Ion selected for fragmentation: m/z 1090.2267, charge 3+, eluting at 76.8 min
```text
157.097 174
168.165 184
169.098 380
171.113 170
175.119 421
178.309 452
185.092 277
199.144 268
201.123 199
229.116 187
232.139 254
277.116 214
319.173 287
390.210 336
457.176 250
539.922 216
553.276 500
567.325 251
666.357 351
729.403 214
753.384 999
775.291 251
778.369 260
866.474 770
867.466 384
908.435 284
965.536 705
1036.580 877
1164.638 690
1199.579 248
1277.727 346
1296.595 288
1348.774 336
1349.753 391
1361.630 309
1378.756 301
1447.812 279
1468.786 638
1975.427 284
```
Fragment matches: 169.098: int PA, 171.113: int AV, 175.119: y1+, 201.123: int VT, 232.139: y2+, 277.116: int FE, 319.173: y3+, 390.210: y4+, 553.276: y5+, 666.357: y6+, 753.384: y7+, 866.474: y8+, 965.536: y9+, 1036.580: y10+, 1164.638: y11+, 1277.727: y12+, 1378.756: y13+
Best candidate: MTQIMFESFTLPAMYVTIQAVLSLYASGR, probability 85%
Chemical formula: C149H234N34O42S3; Theoretical neutral mass: 3267.6382 Da; Error: +6.1 ppm; Intensity explained: 55%; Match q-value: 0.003; Observed mass: 3267.658 Da; Order not shown by the fragments: M1-V16

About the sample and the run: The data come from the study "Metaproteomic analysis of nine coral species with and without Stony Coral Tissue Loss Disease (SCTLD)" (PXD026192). Recorded for this sample: organism: Pseudodiploria strigosa; material: coral nubbin (tissue with skeleton). Digested with trypsin. Source instrument: Orbitrap Fusion Lumos.